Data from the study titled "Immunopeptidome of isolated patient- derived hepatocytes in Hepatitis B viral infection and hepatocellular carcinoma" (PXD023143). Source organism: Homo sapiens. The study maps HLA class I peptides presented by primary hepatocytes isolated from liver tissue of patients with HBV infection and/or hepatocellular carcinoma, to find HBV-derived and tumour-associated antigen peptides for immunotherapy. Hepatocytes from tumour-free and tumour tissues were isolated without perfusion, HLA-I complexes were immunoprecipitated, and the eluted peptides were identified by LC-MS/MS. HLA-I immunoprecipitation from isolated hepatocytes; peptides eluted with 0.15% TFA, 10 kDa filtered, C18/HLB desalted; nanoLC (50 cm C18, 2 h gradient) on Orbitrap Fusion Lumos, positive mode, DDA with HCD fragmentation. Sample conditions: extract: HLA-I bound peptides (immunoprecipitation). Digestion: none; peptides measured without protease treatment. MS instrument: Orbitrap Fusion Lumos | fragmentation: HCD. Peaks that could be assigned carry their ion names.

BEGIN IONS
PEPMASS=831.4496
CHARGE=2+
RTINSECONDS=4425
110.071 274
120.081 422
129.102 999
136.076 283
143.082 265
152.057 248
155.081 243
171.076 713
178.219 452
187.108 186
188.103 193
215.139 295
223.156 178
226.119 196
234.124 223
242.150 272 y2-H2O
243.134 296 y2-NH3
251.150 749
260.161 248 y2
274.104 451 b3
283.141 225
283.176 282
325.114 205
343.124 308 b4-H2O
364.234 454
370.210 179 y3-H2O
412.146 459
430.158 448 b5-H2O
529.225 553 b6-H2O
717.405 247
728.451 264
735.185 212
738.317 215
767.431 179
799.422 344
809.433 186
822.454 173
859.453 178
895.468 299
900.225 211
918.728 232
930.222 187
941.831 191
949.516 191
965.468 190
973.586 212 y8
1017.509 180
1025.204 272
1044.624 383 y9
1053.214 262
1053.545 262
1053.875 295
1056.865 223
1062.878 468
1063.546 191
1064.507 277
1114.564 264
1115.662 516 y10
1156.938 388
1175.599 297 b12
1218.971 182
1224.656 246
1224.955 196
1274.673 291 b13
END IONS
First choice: (+42.01)-SGSSSVAAMKKVVQQL
Confidence: 0.90
Competing matches: none in contention
Calculated monoisotopic mass: 1660.8818 Da; Precursor mass error: +1.7 ppm; Matched intensity: 23%; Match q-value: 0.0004; Protein: Guanine nucleotide-binding protein G(I)/G(S)/G(O) subunit gamma-5 (GNG5, P63218); Protein positions: 2-17; Organism: Homo sapiens; Neutral mass: 1660.885 Da; Order taken from the database: S1-S3, S4-V6, M9-V12, Q15-L16